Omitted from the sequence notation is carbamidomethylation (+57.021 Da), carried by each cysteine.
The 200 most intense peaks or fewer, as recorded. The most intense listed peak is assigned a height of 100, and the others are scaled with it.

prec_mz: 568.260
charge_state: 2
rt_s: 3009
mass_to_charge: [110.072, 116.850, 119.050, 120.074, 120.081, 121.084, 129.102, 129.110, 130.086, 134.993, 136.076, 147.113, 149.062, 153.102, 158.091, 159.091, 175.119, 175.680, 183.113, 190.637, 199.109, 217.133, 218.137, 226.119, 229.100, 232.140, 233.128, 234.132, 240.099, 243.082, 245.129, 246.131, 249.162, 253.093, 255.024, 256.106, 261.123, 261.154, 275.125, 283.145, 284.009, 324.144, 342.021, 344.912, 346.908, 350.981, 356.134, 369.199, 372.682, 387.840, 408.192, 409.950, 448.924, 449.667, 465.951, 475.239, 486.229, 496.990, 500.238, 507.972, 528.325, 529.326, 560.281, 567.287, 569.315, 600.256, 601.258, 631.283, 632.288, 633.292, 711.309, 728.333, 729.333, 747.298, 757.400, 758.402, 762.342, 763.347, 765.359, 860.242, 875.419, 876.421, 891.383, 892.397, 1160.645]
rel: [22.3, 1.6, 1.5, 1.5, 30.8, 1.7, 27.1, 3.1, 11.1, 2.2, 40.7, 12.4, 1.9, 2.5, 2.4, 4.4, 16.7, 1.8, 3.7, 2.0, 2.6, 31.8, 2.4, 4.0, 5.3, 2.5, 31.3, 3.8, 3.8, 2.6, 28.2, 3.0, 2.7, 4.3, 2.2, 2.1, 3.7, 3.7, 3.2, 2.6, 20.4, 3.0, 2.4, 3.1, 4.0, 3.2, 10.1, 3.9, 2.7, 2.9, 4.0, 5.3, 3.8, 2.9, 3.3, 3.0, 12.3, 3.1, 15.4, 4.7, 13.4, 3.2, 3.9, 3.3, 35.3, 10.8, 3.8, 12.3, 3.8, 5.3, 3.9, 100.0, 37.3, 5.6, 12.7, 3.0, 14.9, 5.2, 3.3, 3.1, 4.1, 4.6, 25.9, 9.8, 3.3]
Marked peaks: 175.119: y1; 232.140: y2; 369.199: y3; 500.238: y4; 631.283: y5; 728.333: y6; 245.129: b2; 408.192: b3; 158.091: y1-17; 711.309: y6-17; 217.133: a2; 229.100: int PM; 233.128: int PY-28; 261.123: int PY; 110.072: imm. H; 120.081: imm. F; 136.076: imm. Y; 121.084: imm. F isotope; 218.137: a2 isotope; 234.132: int PY-28 isotope; 246.131: b2 isotope; 632.288: y5 isotope; 729.333: y6 isotope
Peptide matches:
1) FPYPMMHGR | firm
Theoretical neutral mass: 1134.5103 Da | Intensity explained: 52% | Backbone bonds with an ion: 7 of 8 | Observed mass: 1134.505 Da | Residues whose order the peaks leave open: F1-P2

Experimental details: The analysed material came from Homo sapiens. Precursors were fragmented using HCD.